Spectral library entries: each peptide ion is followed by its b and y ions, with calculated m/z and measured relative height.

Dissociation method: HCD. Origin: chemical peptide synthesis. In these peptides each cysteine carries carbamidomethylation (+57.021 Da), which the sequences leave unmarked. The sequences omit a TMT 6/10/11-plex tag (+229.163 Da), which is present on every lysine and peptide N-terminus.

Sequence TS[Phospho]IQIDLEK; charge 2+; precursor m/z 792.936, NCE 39
	331.2179, 56 b1
	376.2757, 100 y1
	498.2162, 7 b2
	505.3183, 34 y2
	611.3003, 2 b3
	618.4024, 87 y3
	733.4293, 36 y4
	739.3589, 7 b4
	846.5134, 23 y5
	967.4699, 5 b6
	974.5720, 15 y6
	1087.6560, 8 y7

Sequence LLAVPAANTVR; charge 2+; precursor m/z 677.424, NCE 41
	175.1190, 44 y1
	274.1874, 9 y2
	343.2543, 72 b1
	375.2350, 6 y3
	456.3383, 58 b2
	489.2780, 3 y4
	527.3754, 100 b3
	560.3151, 5 y5
	626.4438, 89 b4
	631.3522, 3 y6
	728.4050, 59 y7
	794.5338, 13 b6
	827.4734, 15 y8
	865.5709, 7 b7
	898.5105, 31 y9
	979.6138, 3 b8
	1011.5945, 41 y10
	1080.6615, 2 b9

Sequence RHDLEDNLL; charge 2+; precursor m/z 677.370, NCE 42
	132.1019, 5 y1
	245.1860, 4 y2
	376.2242, 9 b4^2+
	386.2713, 13 b1
	440.7455, 23 b5^2+
	498.2590, 100 b6^2+
	523.3303, 4 b2
	555.2805, 53 b7^2+
	611.8225, 2 b8^2+
	638.3572, 15 b3
	751.4412, 2 b4
	880.4838, 5 b5
	995.5108, 13 b6
	1109.5537, 14 b7

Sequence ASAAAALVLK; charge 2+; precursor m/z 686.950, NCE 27
	301.2073, 55 b1
	376.2757, 100 y1
	388.2393, 28 b2
	459.2765, 50 b3
	489.3598, 90 y2
	530.3136, 53 b4
	588.4282, 58 y3
	601.3507, 62 b5
	672.3878, 66 b6
	701.5123, 55 y4
	772.5494, 44 y5
	785.4719, 62 b7
	843.5865, 47 y6
	884.5403, 74 b8
	914.6236, 34 y7
	985.6607, 13 y8
	997.6243, 33 b9
	1072.6927, 38 y9

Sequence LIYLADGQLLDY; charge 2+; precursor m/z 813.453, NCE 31
	182.0812, 17 y1
	297.1081, 24 y2
	343.2543, 13 b1
	410.1922, 11 y3
	456.3383, 42 b2
	619.4017, 57 b3
	732.4857, 100 b4
	803.5228, 86 b5
	918.5498, 47 b6
	975.5712, 14 b7
	1103.6299, 96 b8
	1216.7139, 24 b9

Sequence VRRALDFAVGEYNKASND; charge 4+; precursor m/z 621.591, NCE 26
	134.0448, 5 y1
	248.0877, 27 y2
	335.1198, 15 y3
	406.1569, 12 y4
	419.9258, 2 b9^3+
	438.9330, 2 b10^3+
	470.7981, 12 b6^2+
	481.9472, 20 b11^3+
	536.3016, 20 b12^3+
	574.3159, 32 b13^3+
	579.8509, 2 b8^2+
	629.3851, 12 b9^2+
	657.8958, 5 b10^2+
	693.4019, 98 b14^3+
	717.0809, 100 b15^3+
	722.4171, 45 b11^2+
	746.0916, 58 b16^3+
	763.4147, 5 y5
	784.1059, 8 b17^3+
	803.9488, 15 b12^2+
	860.9703, 2 b13^2+
	877.4577, 5 y6